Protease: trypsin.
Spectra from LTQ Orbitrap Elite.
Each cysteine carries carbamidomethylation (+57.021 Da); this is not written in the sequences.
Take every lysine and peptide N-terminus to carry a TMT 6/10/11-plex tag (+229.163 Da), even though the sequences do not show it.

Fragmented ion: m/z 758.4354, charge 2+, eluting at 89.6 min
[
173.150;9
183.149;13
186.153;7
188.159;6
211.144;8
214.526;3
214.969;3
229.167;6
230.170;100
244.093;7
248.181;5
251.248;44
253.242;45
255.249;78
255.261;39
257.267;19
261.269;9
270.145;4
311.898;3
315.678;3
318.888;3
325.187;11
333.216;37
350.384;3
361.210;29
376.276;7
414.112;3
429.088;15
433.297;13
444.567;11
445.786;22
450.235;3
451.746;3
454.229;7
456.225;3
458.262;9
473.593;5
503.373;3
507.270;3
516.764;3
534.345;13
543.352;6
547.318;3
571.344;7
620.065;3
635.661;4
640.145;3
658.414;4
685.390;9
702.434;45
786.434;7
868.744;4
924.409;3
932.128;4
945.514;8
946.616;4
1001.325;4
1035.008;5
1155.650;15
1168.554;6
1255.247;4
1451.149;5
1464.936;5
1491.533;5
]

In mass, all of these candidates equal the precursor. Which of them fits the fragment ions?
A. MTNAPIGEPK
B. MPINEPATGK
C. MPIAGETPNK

B
In terms of matched b and y ions, the counts are 3 for A, 10 for B and 6 for C.

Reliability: 99%
Ions assigned:
230.170  intact tag
270.145  internal PAT
325.187  internal PIN
333.216  a1
361.210  b1
376.276  y1
433.297  y2
454.229  internal PINE
458.262  b2
534.345  y3
543.352  a3
571.344  b3
685.390  b4
702.434  y5
945.514  y7
1155.650  y9